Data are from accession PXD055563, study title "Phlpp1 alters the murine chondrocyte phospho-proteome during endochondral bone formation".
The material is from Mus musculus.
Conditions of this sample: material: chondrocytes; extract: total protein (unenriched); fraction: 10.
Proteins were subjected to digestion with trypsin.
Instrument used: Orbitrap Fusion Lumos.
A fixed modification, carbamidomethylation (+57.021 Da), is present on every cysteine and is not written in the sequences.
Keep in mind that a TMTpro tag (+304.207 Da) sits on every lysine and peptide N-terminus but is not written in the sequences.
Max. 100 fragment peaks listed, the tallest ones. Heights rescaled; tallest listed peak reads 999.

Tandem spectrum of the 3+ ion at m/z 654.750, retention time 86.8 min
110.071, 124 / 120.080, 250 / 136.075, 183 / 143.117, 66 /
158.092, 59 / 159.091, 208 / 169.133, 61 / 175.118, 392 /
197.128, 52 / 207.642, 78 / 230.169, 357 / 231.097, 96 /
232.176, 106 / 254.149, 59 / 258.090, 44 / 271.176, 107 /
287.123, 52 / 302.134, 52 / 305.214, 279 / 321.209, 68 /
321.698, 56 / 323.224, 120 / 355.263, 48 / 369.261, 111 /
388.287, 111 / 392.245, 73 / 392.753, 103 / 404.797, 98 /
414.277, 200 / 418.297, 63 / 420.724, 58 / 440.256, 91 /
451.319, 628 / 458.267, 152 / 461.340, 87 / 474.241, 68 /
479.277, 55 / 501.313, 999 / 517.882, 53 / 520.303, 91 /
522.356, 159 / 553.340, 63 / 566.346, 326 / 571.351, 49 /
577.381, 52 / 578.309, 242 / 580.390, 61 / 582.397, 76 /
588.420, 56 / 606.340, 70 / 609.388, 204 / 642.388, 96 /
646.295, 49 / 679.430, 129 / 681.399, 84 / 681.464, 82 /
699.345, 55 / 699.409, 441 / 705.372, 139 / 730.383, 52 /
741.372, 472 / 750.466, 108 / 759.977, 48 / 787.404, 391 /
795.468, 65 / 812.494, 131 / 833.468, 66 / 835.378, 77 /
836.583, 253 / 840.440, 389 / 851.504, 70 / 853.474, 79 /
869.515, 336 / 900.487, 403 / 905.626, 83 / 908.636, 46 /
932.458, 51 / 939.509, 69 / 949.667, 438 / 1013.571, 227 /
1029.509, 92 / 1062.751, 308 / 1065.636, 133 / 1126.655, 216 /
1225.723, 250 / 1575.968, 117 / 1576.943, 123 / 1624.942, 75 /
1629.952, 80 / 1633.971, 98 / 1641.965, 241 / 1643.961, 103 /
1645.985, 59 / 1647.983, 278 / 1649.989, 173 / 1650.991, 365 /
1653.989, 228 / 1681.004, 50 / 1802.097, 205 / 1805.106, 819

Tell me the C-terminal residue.
That is arginine (R).

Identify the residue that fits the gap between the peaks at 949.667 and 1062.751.
Taking the difference yields 113.084, in agreement with leucine or isoleucine (L/I), residue mass 113.084.

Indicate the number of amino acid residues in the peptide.
It has 14 residues.

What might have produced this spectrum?
KVLIIGGGDGGVLR - confident

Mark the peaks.
158.092 = y1-NH3 | 175.118 = y1 | 271.176 = y2-NH3 | 305.214 = intact tag | 369.261 = b1^2+ | 501.313 = y5 | 588.420 = b5^2+ | 730.383 = y8 | 759.977 = b10^2+ | 787.404 = y9 | 836.583 = b2 | 900.487 = y10 | 949.667 = b3 | 1013.571 = y11 | 1062.751 = b4 | 1126.655 = y12 | 1225.723 = y13 | 1575.968 = b11
Looks chimeric with: SADYVVTGAWSAK/3 at m/z 655.03, with 451.319 = y1 | 522.356 = y2 | 578.309 = b3 | 609.388 = y3 | 741.372 = b4 | 795.468 = y4 | 840.440 = b5 | 939.509 = b6